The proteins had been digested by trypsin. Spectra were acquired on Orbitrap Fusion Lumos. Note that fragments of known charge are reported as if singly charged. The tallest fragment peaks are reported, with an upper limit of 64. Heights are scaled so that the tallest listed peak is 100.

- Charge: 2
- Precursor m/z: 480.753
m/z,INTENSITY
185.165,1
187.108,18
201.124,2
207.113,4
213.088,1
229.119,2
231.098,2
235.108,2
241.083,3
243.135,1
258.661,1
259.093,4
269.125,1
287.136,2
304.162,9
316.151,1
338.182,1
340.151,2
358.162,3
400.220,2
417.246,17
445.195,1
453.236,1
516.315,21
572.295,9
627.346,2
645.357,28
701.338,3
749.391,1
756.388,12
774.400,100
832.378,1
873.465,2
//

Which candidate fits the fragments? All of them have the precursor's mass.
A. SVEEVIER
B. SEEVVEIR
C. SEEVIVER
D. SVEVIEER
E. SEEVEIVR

It's A: SVEEVIER. Matching b and y ions: 10 for A, 5 for B, 5 for C, 6 for D and 4 for E.

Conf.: 99%
Identified fragments: 774.400 y6, 645.357 y5, 516.315 y4, 187.108 b2, 417.246 y3, 756.388 y6-18, 304.162 y2, 259.093 internal-EE, 358.162 internal-VEE, 241.083 internal-EE-18, 287.136 y2-17, 627.346 y5-18, 229.119 internal-VE, 340.151 internal-VEE-18, 400.220 y3-17, 201.124 internal-VE-28, 873.465 y7, 231.098 internal-EE-28, 316.151 b3, 445.195 b4, 243.135 internal-IE, 258.661 y4(2+)